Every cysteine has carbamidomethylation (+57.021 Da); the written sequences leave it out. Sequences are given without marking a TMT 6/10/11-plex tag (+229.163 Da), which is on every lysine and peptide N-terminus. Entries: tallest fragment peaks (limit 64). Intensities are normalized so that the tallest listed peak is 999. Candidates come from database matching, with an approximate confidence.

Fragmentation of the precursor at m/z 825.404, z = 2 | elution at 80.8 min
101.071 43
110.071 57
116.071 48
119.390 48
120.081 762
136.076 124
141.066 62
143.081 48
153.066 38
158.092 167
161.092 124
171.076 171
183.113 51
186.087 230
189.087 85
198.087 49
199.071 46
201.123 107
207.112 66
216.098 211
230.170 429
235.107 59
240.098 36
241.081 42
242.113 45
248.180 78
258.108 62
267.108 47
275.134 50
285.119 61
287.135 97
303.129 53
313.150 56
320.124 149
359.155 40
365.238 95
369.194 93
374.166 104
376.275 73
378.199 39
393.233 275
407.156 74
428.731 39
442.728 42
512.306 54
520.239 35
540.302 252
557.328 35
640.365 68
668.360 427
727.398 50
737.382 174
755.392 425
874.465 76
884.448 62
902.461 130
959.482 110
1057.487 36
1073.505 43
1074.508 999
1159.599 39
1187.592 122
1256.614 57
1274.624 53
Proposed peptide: YFQSFGDLSTNAA - 99%
Elemental formula: C72[13C]4H109N16[15N]O24 | Calculated monoisotopic mass: 1648.7936 Da | Explained intensity: 87% | Protein match: Hemoglobin subunit epsilon 1 (HBE1, A0A669DNM1) | Location: 42-54 | Observed mass: 1648.793 Da
Peak annotations:
  161.092 y2
  275.134 y3
  393.233 b1
  540.302 b2
  668.360 b3
  755.392 b4
  902.461 b5
  959.482 b6
  1074.508 b7
  1187.592 b8
  1274.624 b9
  143.081 y2-18
  258.108 y3-17
  359.155 y4-17
  737.382 b4-18
  884.448 b5-18
  1057.487 b7-17
  1256.614 b9-18
  365.238 a1
  512.306 a2
  640.365 a3
  727.398 a4
  874.465 a5
  1159.599 a8
  158.092 internal NA-28
  171.076 internal ST-18
  183.113 internal LS-18
  186.087 internal NA
  189.087 internal ST
  198.087 internal QS-18
  201.123 internal LS
  207.112 internal SF-28
  216.098 internal QS
  235.107 internal SF
  285.119 internal STN-18
  287.135 internal TNA
  303.129 internal STN
  320.124 internal FGD
  374.166 internal STNA
  407.156 internal SFGD
  101.071 imm. Q
  120.081 imm. F
  136.076 imm. Y
  230.170 cleaved tag

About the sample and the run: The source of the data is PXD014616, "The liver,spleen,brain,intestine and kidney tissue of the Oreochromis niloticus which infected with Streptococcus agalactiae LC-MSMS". Taxonomy: Oreochromis niloticus niloticus. Sample conditions: fraction: 10. Enzyme: trypsin. Spectra were acquired by HCD fragmentation; the instrument was Q Exactive.